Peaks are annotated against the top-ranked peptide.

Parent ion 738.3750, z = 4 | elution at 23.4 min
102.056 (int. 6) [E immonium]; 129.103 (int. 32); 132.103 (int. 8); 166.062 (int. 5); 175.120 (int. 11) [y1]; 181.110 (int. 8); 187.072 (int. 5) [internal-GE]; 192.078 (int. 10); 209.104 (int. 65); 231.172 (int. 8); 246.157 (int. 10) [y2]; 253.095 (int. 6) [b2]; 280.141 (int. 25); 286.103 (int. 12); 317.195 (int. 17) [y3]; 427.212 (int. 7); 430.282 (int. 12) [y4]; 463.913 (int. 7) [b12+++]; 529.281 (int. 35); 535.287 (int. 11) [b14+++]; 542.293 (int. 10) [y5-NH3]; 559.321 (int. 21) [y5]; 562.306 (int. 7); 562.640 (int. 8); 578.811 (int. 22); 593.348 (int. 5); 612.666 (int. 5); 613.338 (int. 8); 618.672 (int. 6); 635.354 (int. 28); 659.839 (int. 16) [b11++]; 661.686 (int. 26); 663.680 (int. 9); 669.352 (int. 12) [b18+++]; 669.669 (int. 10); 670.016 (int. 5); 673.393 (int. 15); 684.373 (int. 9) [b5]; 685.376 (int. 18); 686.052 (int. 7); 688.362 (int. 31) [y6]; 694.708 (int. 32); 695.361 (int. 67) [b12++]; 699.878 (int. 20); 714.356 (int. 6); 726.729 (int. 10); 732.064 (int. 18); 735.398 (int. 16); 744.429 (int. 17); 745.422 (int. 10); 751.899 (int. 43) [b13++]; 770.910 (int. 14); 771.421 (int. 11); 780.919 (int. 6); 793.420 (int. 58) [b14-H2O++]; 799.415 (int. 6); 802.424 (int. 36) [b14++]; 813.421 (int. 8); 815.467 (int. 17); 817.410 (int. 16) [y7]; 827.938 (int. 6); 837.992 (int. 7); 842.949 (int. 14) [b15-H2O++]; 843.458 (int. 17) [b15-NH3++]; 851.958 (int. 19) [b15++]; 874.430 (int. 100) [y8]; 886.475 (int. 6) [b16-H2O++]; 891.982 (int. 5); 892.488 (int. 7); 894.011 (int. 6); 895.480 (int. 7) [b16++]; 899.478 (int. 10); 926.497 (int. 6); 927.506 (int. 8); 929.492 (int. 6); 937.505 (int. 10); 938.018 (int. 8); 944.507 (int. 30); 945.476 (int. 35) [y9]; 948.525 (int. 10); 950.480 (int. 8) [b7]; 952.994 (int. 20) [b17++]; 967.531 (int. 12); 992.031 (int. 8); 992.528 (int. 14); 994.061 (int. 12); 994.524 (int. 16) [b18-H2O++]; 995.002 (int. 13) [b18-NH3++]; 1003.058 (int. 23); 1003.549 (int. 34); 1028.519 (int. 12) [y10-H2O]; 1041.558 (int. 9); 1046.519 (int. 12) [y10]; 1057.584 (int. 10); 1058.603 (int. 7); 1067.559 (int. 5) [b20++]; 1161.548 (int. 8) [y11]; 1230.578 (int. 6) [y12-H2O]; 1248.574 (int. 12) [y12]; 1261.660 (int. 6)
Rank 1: HDKRFEHPTGIAITVSDTAGEEEIAAR
Certainty: secure
Chemical formula: C126H200N38O44
Calculated mass: 2949.4581 Da
Intensity explained: 46%
Cleavages seen: 19 of 26
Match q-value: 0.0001
From protein: CO-methylating acetyl-CoA synthase corrinoid iron-sulfur protein large subunit (SAMN02745219_00979, A0A1M6DNA6)
Position in protein: 84-110
Measured neutral mass: 2949.471 Da
Order taken from the database: H1-D2, K3-F5, E6-H7, P8-I11
Probable second peptide in the scan: AHAFSKSAVEKIEAAGGKAEVI (3+), giving y1 at 132.103, b2 at 209.104, y2 at 231.172, b3 at 280.141, b4 at 427.212, y7 at 673.393, y8 at 744.429, y9 at 815.467, b9 at 899.478, y10 at 944.507

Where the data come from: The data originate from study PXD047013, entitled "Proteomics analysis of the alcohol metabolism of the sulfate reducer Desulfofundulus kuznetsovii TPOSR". This sample is of Desulfofundulus sp. TPOSR origin. Sample conditions: strain: TPOSR (DSM 110707); genome: GCF_011393055.1; material: cells; treatment: lactate (20 mM) as electron donor; time: mid-exponential phase. Enzyme used for proteolysis: trypsin. Instrument and fragmentation method: Orbitrap Exploris 480, HCD.